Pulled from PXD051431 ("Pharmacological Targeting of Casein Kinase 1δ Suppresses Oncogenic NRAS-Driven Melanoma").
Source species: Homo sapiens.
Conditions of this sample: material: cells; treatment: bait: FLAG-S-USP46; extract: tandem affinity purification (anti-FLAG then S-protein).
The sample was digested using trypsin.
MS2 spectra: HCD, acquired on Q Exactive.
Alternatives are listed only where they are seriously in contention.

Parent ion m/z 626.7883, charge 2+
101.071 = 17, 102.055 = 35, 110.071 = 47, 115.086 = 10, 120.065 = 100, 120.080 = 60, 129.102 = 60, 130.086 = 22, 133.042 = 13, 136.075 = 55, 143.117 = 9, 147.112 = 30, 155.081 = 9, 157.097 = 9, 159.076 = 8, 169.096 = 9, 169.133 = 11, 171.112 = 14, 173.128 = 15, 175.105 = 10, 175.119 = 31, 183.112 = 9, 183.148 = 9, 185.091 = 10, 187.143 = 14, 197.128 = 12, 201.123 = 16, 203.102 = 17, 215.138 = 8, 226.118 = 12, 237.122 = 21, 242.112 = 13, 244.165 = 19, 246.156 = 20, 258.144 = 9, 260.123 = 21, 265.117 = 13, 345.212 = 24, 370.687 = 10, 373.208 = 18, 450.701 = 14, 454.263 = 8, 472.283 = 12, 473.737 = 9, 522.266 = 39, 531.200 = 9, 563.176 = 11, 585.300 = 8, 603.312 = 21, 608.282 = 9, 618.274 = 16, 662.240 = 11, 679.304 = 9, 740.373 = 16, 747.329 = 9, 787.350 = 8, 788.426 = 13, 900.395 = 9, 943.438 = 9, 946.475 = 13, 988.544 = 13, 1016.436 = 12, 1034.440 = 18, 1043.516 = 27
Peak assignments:
| m/z | ion |
|---|---|
| 102.055 | y_1-H2O |
| 120.065 | y_1 |
| 175.105 | a_2 |
| 185.091 | b_2-H2O |
| 201.123 | y_2-H2O |
| 203.102 | b_2 |
| 242.112 | b_3-H2O |
| 258.144 | y_3-H2O |
| 260.123 | b_3 |
| 345.212 | a_4 |
| 373.208 | b_4 |
| 454.263 | b_5-H2O |
| 472.283 | b_5 |
| 585.300 | b_6-H2O |
| 603.312 | b_6 |
| 618.274 | p-NH3²⁺ |
| 1016.436 | b_11-H2O |
| 1034.440 | b_11 |
Sequence: TTGIVMDSGDGVT, 0.99
Modified residues: none; Chemical formula: C50H85N13O22S; Theoretical neutral mass: 1251.5653 Da; Explained intensity: 31%; Bond coverage: 7 of 12; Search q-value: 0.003; Neutral mass: 1251.562 Da; Termini: one end was not made by the enzyme; Stretches of unproven order: D7-G11